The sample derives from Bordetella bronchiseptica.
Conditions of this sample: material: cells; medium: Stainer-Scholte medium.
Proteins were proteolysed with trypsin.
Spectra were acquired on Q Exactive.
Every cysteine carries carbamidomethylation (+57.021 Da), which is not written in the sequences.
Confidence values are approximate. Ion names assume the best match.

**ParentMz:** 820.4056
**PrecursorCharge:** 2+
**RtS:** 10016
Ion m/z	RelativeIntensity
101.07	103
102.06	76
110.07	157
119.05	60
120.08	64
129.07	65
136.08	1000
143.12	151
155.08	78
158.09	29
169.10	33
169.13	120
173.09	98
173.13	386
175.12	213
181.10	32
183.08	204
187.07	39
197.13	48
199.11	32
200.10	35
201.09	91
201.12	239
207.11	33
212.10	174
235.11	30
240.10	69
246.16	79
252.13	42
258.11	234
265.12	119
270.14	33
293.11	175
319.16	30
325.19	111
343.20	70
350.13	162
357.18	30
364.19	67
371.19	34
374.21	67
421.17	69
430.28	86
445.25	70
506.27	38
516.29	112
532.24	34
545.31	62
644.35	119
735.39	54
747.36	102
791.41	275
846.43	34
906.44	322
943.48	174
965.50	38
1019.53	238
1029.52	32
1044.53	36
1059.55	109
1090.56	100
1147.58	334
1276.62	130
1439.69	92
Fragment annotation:
Imm-Q: 101.07
Imm-E: 102.06
Imm-F: 120.08
int(GA): 129.07
Imm-Y: 136.08
y1-NH3: 158.09
a2: 173.13
y1: 175.12
int(EG): 187.07
int(QA): 200.10
b2: 201.12
y2: 246.16
int(YE-CO): 265.12
int(YE): 293.11
int(YEG): 350.13
b3: 364.19
y3: 374.21
int(YEGA): 421.17
y4: 445.25
y5: 516.29
b5-H2O: 532.24
y6: 644.35
y7: 791.41
y8: 906.44
y9: 1019.53
y10: 1090.56
y11: 1147.58
y12: 1276.62
y13: 1439.69
Interpretation: SIYEGALDFQAAQAR
Confidence: 99%
Modifications: none
Molecular formula: C72H110N20O24
Theoretical neutral mass: 1638.8002 Da
Mass error: -2.2 ppm
Matched intensity: 64%
Source protein: 1-(5-phosphoribosyl)-5-[(5-phosphoribosylamino)methylideneamino] imidazole-4-carboxamide isomerase (hisA, Q7WDY0)
Observed mass: 1638.797 Da
Residues the ladder does not order: S1-I2
Probably mixed in: EAGIPTAVHYPRPIHAQPAYEQYAEGAGATPVSDDLAAR (5+), giving b2 201.09, b3 258.11, b4 371.19, y4 430.28, y5 545.31, y7 747.36, y8 846.43, y9 943.48, y10 1044.53